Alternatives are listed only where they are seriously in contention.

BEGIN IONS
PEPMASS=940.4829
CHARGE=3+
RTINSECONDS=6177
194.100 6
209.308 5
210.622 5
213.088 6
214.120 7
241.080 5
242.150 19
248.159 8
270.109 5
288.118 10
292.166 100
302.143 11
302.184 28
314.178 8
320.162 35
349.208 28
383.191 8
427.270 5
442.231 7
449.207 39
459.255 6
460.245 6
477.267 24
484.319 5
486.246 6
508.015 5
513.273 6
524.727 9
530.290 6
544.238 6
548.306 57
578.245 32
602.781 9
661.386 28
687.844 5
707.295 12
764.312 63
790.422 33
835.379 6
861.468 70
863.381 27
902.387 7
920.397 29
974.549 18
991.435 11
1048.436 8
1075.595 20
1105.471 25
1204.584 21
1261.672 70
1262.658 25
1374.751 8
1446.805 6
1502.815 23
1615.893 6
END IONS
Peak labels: 214.120 -> internal-GVG, 242.150 -> internal-LGA, 248.159 -> y2+, 270.109 -> internal-GET-H2O, 288.118 -> internal-GET, 292.166 -> a2+, 320.162 -> b2+, 349.208 -> y3+, 442.231 -> internal-EIAQ, 449.207 -> b3+, 459.255 -> y4-H2O+, 460.245 -> y4-NH3+, 477.267 -> y4+, 530.290 -> y5-H2O+, 548.306 -> y5+, 578.245 -> b4+, 661.386 -> y6+, 707.295 -> b5+, 764.312 -> b6+, 790.422 -> y7+, 835.379 -> a7+, 861.468 -> y8+, 863.381 -> b7+, 902.387 -> b8-H2O+, 920.397 -> b8+, 974.549 -> y9+, 991.435 -> b9+, 1075.595 -> y10+, 1105.471 -> b11+, 1261.672 -> y12+, 1374.751 -> y13+, 1502.815 -> y15+, 1615.893 -> y16+
Peptide matches: {"(cam)-YVEEEGVGAGGVLGAIGETIAEIAQTTK": "leaning, 75%", "something else": "doubtful, 25%"}

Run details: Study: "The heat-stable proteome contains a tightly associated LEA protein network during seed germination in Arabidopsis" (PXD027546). Sampled organism(s): Arabidopsis thaliana. Sample details: strain: Col-0; genotype: wild type; extract: heat-stable protein fraction. The digesting enzyme was trypsin. Mass spectrometer: Q Exactive HF. Fragmentation method: HCD.